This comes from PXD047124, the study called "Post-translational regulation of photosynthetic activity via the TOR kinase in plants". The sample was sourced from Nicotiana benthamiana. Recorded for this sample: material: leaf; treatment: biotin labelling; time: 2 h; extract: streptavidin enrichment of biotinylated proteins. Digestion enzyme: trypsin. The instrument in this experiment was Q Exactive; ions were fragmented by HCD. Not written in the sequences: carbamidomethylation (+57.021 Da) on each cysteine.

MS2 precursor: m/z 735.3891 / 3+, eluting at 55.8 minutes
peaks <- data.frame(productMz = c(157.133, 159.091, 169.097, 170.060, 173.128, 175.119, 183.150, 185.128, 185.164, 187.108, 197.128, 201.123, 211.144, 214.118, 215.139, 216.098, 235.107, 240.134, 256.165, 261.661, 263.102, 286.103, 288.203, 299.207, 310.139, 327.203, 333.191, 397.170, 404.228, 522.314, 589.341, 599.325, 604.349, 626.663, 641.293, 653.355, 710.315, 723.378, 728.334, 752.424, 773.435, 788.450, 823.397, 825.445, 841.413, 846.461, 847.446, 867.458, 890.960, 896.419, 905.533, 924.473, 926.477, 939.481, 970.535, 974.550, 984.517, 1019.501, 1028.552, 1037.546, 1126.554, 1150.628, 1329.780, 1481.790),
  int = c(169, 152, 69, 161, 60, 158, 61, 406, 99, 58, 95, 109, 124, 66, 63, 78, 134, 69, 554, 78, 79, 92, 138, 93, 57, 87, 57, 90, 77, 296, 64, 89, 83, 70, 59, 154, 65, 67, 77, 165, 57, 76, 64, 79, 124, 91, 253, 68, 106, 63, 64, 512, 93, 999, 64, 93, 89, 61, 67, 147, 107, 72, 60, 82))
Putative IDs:
* LAAAPPDSPFSLLGDVMPHLR [secure]
Modified residues: none; Elemental formula: C100H158N26O28S; Calculated monoisotopic mass: 2203.1460 Da; Cleavages seen: 13 of 20; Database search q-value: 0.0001; Neutral mass: 2203.145 Da; Order not fixed by the main ion series: L1-A2, P6-S8, P9-L12, P18-H19
Marked peaks:
| m/z | ion |
|---|---|
| 157.133 | a2 |
| 169.097 | AP internal |
| 173.128 | SL-CO internal |
| 175.119 | y1 |
| 185.128 | b2 |
| 201.123 | SL internal |
| 214.118 | AAA internal |
| 235.107 | FS internal |
| 240.134 | AAP internal |
| 256.165 | b3 |
| 261.661 | y4^2 |
| 288.203 | y2 |
| 299.207 | a4 |
| 310.139 | PPD internal |
| 327.203 | b4 |
| 397.170 | PPDS internal |
| 522.314 | y4 |
| 641.293 | PPDSPF internal |
| 653.355 | y5 |
| 752.424 | y6 |
| 867.458 | y7 |
| 890.960 | y16^2 |
| 924.473 | y8 |
| 939.481 | y17^2 |
| 1037.546 | y9 |
| 1481.790 | y13 |